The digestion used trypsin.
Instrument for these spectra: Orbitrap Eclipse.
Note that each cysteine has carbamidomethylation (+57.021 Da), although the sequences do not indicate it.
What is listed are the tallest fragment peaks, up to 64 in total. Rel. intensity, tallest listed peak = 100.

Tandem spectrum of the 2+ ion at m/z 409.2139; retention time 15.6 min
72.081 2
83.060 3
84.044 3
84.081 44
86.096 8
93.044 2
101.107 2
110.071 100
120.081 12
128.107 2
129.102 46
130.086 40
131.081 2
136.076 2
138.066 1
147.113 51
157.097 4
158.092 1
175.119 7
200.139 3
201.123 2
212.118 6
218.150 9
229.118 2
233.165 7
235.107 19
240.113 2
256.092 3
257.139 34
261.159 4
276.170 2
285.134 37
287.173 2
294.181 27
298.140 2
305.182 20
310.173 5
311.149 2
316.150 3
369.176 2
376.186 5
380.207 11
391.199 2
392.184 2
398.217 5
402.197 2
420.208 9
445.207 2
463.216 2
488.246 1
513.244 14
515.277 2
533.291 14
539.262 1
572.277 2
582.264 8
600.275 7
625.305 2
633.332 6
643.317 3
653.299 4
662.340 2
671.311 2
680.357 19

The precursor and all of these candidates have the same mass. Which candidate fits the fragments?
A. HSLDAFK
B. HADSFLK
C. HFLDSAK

Candidate C: HFLDSAK. The counts of b and y ions that match are 4 for A, 3 for B and 11 for C.

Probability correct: 99%
Annotated peaks: immonium K-17 = 84.081; immonium L/I = 86.096; immonium K = 101.107; immonium H = 110.071; immonium F = 120.081; y1-18 = 129.102; y1-17 = 130.086; y1 = 147.113; y2-18 = 200.139; y2-17 = 201.123; y2 = 218.150; int LD = 229.118; int FL-28 = 233.165; a2 = 257.139; int FL = 261.159; b2 = 285.134; y3-18 = 287.173; int LDS-18 = 298.140; y3 = 305.182; int LDS = 316.150; int FLD = 376.186; b3-18 = 380.207; b3 = 398.217; y4-18 = 402.197; y4 = 420.208; int FLDS = 463.216; b4 = 513.244; y5-18 = 515.277; y5 = 533.291; b5-18 = 582.264; b5 = 600.275; a6 = 643.317; b6-18 = 653.299; b6 = 671.311; y6 = 680.357